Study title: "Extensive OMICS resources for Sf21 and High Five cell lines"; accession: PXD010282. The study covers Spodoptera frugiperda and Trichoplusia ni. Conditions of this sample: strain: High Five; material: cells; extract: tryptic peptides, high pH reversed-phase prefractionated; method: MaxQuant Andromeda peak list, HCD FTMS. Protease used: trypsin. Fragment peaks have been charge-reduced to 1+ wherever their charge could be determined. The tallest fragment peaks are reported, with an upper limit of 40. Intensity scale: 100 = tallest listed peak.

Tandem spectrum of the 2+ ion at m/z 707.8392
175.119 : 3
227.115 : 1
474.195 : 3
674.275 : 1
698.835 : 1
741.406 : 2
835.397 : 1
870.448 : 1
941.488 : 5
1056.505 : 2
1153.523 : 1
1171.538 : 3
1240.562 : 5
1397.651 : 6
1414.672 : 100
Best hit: SRDDAEFYAGKR
Estimated confidence: 0.99
Molecular formula: C60H91N19O21
Calculated mass: 1413.6637 Da
Matched intensity: 95%
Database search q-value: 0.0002
From protein: Large ribosomal subunit protein eL33 (LOC113493012, A0A7E5VE68)
Observed mass: 1413.664 Da
Order not fixed by the main ion series: S1-R2, F7-K11
Fragment ions:
175.119 y1
227.115 b2-NH3
474.195 b4
674.275 b6
698.835 parent-H2O++
741.406 y6
870.448 y7
941.488 y8
1056.505 y9
1153.523 y10-H2O
1171.538 y10
1240.562 b11
1414.672 parent